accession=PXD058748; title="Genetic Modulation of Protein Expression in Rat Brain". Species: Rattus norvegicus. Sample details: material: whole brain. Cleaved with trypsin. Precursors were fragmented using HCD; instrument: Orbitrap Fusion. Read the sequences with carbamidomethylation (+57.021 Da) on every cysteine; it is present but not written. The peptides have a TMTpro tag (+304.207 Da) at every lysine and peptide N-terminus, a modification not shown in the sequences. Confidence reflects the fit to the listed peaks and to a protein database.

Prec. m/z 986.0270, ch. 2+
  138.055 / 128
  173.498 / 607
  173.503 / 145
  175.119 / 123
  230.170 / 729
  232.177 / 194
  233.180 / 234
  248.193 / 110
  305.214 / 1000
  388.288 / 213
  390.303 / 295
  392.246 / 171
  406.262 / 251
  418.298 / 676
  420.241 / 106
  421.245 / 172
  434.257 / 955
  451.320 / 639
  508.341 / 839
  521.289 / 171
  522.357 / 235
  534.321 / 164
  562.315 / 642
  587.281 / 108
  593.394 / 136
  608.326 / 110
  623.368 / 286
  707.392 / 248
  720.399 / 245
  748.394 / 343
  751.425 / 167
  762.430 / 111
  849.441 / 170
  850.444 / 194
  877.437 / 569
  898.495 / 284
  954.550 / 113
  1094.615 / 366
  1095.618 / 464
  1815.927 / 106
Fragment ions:
- y1 +K, 451.320
- y2 +G, 508.341
- y3 +D, 623.368
- y4 +Q, 751.425
- y5 +F, 898.495
- y7 +PV, 1094.615
- b1 +E, 434.257
- b2 +Q, 562.315
- b3 +W, 748.394
- b4 +E, 877.437
- a1, 406.262
- a2, 534.321
- a3, 720.399
- a4, 849.441
- internal-PVFQD, 587.281
- cleaved tag, 305.214
- y7 iso1, 1095.618
Putative peptide: EQWEPVFQDGK
Match probability: 99%
Alternative assignments: none found
PTMs: only the fixed ones; Theoretical neutral mass: 1970.0395 Da; Share of listed intensity explained: 58%; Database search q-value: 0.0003; Observed mass: 1970.039 Da; Order not fixed by the main ion series: P5-V6